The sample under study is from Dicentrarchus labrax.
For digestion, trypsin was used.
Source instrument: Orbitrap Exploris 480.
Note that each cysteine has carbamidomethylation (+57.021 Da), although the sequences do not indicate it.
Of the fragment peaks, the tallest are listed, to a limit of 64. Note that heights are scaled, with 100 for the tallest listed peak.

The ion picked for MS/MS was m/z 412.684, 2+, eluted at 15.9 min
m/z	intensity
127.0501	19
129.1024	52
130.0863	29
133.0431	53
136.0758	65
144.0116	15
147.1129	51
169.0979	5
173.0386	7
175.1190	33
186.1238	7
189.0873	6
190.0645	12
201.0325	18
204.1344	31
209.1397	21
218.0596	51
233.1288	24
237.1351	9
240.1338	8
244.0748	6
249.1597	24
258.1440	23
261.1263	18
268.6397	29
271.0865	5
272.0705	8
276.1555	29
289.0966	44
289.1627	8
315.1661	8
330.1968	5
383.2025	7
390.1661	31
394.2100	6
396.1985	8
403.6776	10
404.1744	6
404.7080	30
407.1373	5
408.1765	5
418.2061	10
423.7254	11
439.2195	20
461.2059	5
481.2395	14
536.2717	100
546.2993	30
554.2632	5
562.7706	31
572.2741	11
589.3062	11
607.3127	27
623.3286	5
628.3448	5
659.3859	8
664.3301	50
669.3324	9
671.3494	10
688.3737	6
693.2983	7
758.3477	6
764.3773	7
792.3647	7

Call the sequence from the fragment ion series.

The 2+ precursor at m/z 412.684 corresponds to a neutral mass of 823.353 Da.

y series, C-terminal residue first, counted from water plus a proton (19.018):
y1 147.1129: +128.0951 = K
y2 276.1555: +129.0426 = E
y3 439.2195: +163.0640 = Y
y4 536.2717: +97.0522 = P
y5 607.3127: +71.0410 = A
y6 664.3301: +57.0174 = G
Step from the final y ion to the whole peptide (MH+): 160.03 = C(+57.02)

In the b series, reading runs from the N-terminus and begins at a proton (1.007):
b2 218.0596: +217.0523 = a mass that would fit C(+57.02) + G
b3 289.0966: +71.0370 = A

CGAPYEK, calculated mass 823.353 Da, is the peptide that was matched.

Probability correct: 99%
Labelled peaks: 129.1024 y1-H2O, 130.0863 y1-NH3, 133.0431 a1, 136.0758 immonium Y, 147.1129 y1, 169.0979 internal AP, 190.0645 a2, 218.0596 b2, 258.1440 y2-H2O, 268.6397 y4²⁺, 271.0865 b3-H2O, 276.1555 y2, 289.0966 b3, 390.1661 internal PYE, 403.6776 precursor-H2O²⁺, 404.1744 precursor-NH3²⁺, 439.2195 y3, 461.2059 internal APYE, 536.2717 y4, 607.3127 y5, 664.3301 y6